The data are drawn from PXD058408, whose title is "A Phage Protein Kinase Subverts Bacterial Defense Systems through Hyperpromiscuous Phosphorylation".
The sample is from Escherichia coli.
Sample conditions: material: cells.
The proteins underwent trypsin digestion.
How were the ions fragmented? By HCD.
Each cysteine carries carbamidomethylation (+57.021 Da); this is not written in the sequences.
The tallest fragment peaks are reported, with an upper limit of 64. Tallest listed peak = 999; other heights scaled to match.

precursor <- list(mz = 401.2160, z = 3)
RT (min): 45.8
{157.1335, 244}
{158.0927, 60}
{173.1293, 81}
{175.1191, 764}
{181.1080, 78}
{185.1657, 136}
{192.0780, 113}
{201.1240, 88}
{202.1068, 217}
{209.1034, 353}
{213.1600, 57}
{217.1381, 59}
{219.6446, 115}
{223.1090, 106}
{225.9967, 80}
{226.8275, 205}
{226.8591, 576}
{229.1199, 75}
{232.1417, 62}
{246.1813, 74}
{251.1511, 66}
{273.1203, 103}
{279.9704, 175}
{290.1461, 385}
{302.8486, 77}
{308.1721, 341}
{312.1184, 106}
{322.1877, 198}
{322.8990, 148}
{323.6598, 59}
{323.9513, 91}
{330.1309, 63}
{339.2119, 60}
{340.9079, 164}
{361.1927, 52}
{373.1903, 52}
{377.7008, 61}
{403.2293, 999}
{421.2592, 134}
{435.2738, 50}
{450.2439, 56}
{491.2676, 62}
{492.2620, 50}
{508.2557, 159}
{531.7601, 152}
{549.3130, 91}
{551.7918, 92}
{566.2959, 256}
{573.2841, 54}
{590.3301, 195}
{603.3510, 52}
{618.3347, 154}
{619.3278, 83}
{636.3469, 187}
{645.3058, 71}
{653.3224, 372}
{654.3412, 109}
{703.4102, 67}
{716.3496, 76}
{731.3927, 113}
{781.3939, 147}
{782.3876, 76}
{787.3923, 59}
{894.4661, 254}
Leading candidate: VAHLQSYIDR (confidence 0.99)
Monoisotopic mass: 1200.6251 Da
Error: +0.9 ppm
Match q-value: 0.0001
From protein: Probable ATP-binding protein YheS (yheS, P63390)
Protein's organism: Escherichia coli
Stretches of unproven order: A2-H3
Ions assigned:
- y1, 175.12
- y2, 290.15
- y3, 403.23
- y4, 566.30
- y5, 653.32
- y6, 781.39
- y7, 894.47
- y9^2, 551.79
- b3, 308.17
- b4, 421.26
- b5, 549.31
- b6, 636.35
- y1-17, 158.09
- y2-17, 273.12
- b6-18, 618.33
- b6-17, 619.33
- b7-17, 782.39
- int AH-28, 181.11
- int ID-28, 201.12
- int AH, 209.10
- int ID, 229.12
- int HL, 251.15
- int AHL, 322.19
- int AHLQ, 450.24